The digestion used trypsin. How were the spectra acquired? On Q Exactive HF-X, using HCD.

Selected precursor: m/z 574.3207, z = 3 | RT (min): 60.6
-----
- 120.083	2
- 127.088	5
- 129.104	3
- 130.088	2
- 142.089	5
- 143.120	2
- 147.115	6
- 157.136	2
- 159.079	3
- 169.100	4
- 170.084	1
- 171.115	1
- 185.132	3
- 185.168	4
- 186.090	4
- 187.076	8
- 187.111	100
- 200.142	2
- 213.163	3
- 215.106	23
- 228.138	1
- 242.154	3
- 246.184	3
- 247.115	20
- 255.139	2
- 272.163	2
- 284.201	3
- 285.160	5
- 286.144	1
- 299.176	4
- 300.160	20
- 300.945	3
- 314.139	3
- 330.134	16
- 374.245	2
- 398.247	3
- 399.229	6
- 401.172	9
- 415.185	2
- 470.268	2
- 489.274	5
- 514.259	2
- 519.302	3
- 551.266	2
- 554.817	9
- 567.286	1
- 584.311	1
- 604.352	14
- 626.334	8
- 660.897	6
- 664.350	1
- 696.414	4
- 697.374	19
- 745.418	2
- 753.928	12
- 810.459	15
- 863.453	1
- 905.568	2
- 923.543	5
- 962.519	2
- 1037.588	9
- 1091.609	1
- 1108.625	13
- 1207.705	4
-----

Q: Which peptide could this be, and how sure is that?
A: DVDALVANLIAHDQVK [0.99]

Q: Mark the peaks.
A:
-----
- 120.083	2 [?]
- 127.088	5 [?]
- 129.104	3 [y1-H2O]
- 130.088	2 [y1-NH3]
- 142.089	5 [?]
- 143.120	2 [int VA-CO]
- 147.115	6 [y1]
- 157.136	2 [int AL-CO]
- 159.079	3 [int DA-CO]
- 169.100	4 [?]
- 170.084	1 [?]
- 171.115	1 [int VA]
- 185.132	3 [int AL]
- 185.168	4 [int LV-CO]
- 186.090	4 [int AN]
- 187.076	8 [int DA]
- 187.111	100 [a2]
- 200.142	2 [int NL-CO]
- 213.163	3 [int LV]
- 215.106	23 [b2]
- 228.138	1 [int NL]
- 242.154	3 [?]
- 246.184	3 [y2]
- 247.115	20 [?]
- 255.139	2 [?]
- 272.163	2 [?]
- 284.201	3 [int ALV]
- 285.160	5 [int VAN]
- 286.144	1 [int VDA]
- 299.176	4 [int ANL]
- 300.160	20 [int DAL]
- 300.945	3 [?]
- 314.139	3 [?]
- 330.134	16 [b3]
- 374.245	2 [y3]
- 398.247	3 [int LVAN]
- 399.229	6 [int VDAL]
- 401.172	9 [b4]
- 415.185	2 [?]
- 470.268	2 [?]
- 489.274	5 [y4]
- 514.259	2 [b5]
- 519.302	3 [y9^2]
- 551.266	2 [?]
- 554.817	9 [y10^2]
- 567.286	1 [?]
- 584.311	1 [?]
- 604.352	14 [y11^2]
- 626.334	8 [y5]
- 660.897	6 [y12^2]
- 664.350	1 [?]
- 696.414	4 [y13^2]
- 697.374	19 [y6]
- 745.418	2 [y14-NH3^2]
- 753.928	12 [y14^2]
- 810.459	15 [y7]
- 863.453	1 [?]
- 905.568	2 [?]
- 923.543	5 [y8]
- 962.519	2 [?]
- 1037.588	9 [y9]
- 1091.609	1 [y10-NH3]
- 1108.625	13 [y10]
- 1207.705	4 [y11]
-----

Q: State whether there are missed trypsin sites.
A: Zero.

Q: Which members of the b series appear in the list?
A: b2, b3, b4 and b5.

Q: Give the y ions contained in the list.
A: y1, y2, y3, y4, y5, y6, y7, y8, y9, y10, y11, y12, y13 and y14.

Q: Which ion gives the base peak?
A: The signal at m/z 187.111 corresponds to a2, namely the first 2 residues (DV), charge 1+, minus CO.